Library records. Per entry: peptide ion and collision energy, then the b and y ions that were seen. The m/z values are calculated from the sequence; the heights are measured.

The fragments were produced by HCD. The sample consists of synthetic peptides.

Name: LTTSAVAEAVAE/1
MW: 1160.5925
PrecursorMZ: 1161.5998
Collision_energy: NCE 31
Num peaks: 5
474.256 670 b5
573.324 999 b6
644.361 579 b7
773.404 631 b8
844.441 880 b9

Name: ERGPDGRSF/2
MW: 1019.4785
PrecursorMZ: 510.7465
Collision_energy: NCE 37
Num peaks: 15
166.086 254 y1
253.118 206 y2
286.151 270 b2
339.664 127 y6^2+
343.172 95 b3
368.175 63 y7^2+
384.691 349 b7^2+
428.207 285 b8^2+
446.225 523 y8^2+
466.241 999 y4
555.252 856 b5
581.268 143 y5
612.274 79 b6
678.321 190 y6
735.342 793 y7

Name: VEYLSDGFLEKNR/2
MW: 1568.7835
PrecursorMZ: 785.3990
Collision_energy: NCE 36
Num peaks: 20
175.119 100 y1
229.118 979 b2
289.162 80 y2
392.182 330 b3
417.257 210 y3
432.240 70 y7^2+
489.754 20 y8^2+
533.270 120 y9^2+
546.299 170 y4
589.812 90 y10^2+
659.383 200 y5
671.344 60 y11^2+
735.865 20 y12^2+
806.452 100 y6
863.473 819 y7
978.500 300 y8
1065.532 999 y9
1178.616 340 y10
1341.680 190 y11
1470.722 10 y12

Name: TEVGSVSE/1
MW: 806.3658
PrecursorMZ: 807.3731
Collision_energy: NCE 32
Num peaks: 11
148.060 50 y1
231.098 999 b2
235.092 559 y2
330.166 280 b3
334.161 70 y3
387.187 160 b4
474.219 220 b5
478.214 50 y5
573.288 90 b6
577.283 140 y6
660.320 30 b7